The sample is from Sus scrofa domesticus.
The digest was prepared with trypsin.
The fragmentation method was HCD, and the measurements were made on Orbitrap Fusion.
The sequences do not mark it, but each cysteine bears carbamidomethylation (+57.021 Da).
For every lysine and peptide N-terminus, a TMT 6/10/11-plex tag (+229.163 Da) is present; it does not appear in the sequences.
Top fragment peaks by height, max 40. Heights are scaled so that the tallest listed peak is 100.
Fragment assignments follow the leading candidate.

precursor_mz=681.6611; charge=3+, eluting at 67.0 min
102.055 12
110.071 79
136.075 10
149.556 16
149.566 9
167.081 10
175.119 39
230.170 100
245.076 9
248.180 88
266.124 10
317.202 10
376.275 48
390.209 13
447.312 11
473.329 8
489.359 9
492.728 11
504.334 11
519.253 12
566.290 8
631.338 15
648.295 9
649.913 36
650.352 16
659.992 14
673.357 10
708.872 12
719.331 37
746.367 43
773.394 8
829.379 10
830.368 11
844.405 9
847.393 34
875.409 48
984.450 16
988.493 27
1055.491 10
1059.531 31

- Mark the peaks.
    102.06 E immonium
  110.07 H immonium
  175.12 y1
  230.17 cleaved tag
  245.08 DE internal
  266.12 HQ internal
  317.20 b1
  390.21 y4
  492.73 y9 2+
  519.25 y5
  631.34 b3
  648.30 y6
  719.33 y7
  746.37 b4
  829.38 y8-H2O
  830.37 y8-NH3
  847.39 y8
  875.41 b5
  984.45 y9
  988.49 b6
  1055.49 y10
  1059.53 b7

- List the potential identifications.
  SWQDELAHQAEEGSAR
Estimated confidence: 0.99

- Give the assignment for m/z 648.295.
  What appears at m/z 648.295 is y6, namely the last 6 residues (EEGSAR), charge 1+.

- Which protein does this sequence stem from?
  Metadherin (A0A8D0T7B9), residues 5 to 20; number of other genes with the same peptide: 12.

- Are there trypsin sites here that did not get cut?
  No.